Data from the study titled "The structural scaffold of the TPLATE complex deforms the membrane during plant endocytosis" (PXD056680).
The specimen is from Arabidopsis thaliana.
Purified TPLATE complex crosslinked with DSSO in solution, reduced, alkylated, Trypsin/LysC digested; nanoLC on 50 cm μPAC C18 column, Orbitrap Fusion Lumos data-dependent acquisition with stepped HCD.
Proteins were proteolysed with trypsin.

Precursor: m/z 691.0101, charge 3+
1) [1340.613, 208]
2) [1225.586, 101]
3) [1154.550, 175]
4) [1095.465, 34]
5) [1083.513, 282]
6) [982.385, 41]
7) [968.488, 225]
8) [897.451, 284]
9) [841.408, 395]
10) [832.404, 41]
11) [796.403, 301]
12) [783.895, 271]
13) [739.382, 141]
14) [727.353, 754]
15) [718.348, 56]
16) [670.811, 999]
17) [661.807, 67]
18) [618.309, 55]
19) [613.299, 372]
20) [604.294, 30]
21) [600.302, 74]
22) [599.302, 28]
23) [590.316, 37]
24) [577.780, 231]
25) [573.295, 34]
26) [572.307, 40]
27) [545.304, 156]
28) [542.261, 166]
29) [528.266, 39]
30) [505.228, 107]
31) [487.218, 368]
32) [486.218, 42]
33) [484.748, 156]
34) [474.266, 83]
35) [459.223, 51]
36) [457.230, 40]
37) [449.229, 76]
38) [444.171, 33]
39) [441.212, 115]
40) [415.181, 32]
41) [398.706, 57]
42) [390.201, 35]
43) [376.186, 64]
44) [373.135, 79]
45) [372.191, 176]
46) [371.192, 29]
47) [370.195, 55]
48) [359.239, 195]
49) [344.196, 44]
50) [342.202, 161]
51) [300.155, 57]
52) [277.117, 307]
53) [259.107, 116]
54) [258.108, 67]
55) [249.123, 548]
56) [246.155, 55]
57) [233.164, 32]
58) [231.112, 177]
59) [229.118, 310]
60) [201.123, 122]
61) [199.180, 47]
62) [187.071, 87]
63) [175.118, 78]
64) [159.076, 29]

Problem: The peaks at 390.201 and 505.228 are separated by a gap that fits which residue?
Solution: A residue mass of 115.027, that of aspartate (D), matches the observed gap of 115.027.

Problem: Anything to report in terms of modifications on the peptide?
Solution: Yes, modified as follows: carbamidomethylation on H14.

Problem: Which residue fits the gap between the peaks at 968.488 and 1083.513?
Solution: The spacing comes out at 115.025. That corresponds to aspartate (D), residue mass 115.027.

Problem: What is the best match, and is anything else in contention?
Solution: EFLDLIDAADATGH(+57.02)ADIAR [0.90]

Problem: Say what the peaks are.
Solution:
159.076  internal-TG
175.118  y1
187.071  internal-DA
201.123  internal-LD-CO
229.118  internal-LD
246.155  y2
249.123  a2
258.108  internal-DAA
259.107  b2-H2O
277.117  b2
300.155  internal-IDA
342.202  internal-LDL
359.239  y3
370.195  y6^2
371.192  internal-IDAA
372.191  b3-H2O
373.135  internal-DAAD
376.186  internal-FLD
390.201  b3
398.706  y7^2
449.229  y8^2
457.230  internal-DLID
474.266  y4
484.748  y9^2
487.218  b4-H2O
505.228  b4
542.261  y10^2
545.304  y5
577.780  y11^2
590.316  a5
600.302  b5-H2O
604.294  y12-H2O^2
613.299  y12^2
618.309  b5
661.807  y13-H2O^2
670.811  y13^2
718.348  y14-H2O^2
727.353  y14^2
739.382  y6
783.895  y15^2
796.403  y7
832.404  y16-H2O^2
841.408  y16^2
897.451  y8
968.488  y9
1083.513  y10
1154.550  y11
1225.586  y12
1340.613  y13

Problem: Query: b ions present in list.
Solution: b2, b3, b4 and b5.

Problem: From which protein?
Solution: Transducin/WD40 repeat-like superfamily protein (TWD40-2, F4KIH8), residues 1014 to 1032; the same sequence is also encoded elsewhere (other genes: 6).

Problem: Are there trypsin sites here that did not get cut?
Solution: None present.